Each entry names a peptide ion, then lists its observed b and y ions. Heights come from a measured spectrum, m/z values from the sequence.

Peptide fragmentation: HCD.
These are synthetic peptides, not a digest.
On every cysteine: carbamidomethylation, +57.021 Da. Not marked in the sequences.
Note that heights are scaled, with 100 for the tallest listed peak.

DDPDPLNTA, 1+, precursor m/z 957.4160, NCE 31
231.06  9.0 b2+
305.15  17.0 y3+
328.11  17.0 b3+
443.14  20.0 b4+
515.28  100.0 y5+
540.19  35.0 b5+
653.28  16.0 b6+
727.36  23.0 y7+
767.32  11.0 b7+
868.37  8.0 b8+

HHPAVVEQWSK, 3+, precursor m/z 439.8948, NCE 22
147.11  6.0 y1+
222.11  41.0 b4++
234.14  16.0 y2+
271.65  43.0 b5++
275.13  61.0 b2+
321.18  15.0 b6++
339.17  3.0 y5++
385.70  12.0 b7++
388.70  27.0 y6++
420.22  16.0 y3+
438.23  7.0 y7++
443.21  77.0 b4+
449.73  5.0 b8++
522.28  15.0 y9++
542.28  100.0 b5+
542.77  2.0 b9++
548.28  28.0 y4+
586.29  1.0 b10++
641.35  15.0 b6+
677.33  100.0 y5+
770.39  3.0 b7+
776.39  70.0 y6+
875.46  20.0 y7+
898.45  3.0 b8+
946.50  2.0 y8+

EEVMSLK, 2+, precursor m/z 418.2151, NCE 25
147.11  22.0 y1+
259.09  9.0 b2+
260.20  17.0 y2+
289.17  17.0 y5++
347.23  86.0 y3+
478.27  100.0 y4+
577.34  63.0 y5+
706.38  6.0 y6+

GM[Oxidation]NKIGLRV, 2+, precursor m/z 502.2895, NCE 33
205.06  20.0 b2+
274.19  6.0 y2+
309.16  2.0 b6++
319.11  7.0 b3+
343.24  7.0 y6++
387.27  5.0 y3+
400.26  16.0 y7++
443.75  6.0 b8++
444.29  92.0 y4+
447.20  4.0 b4+
473.78  7.0 y8++
557.38  100.0 y5+
560.29  7.0 b5+
685.47  28.0 y6+
730.39  1.0 b7+
799.51  45.0 y7+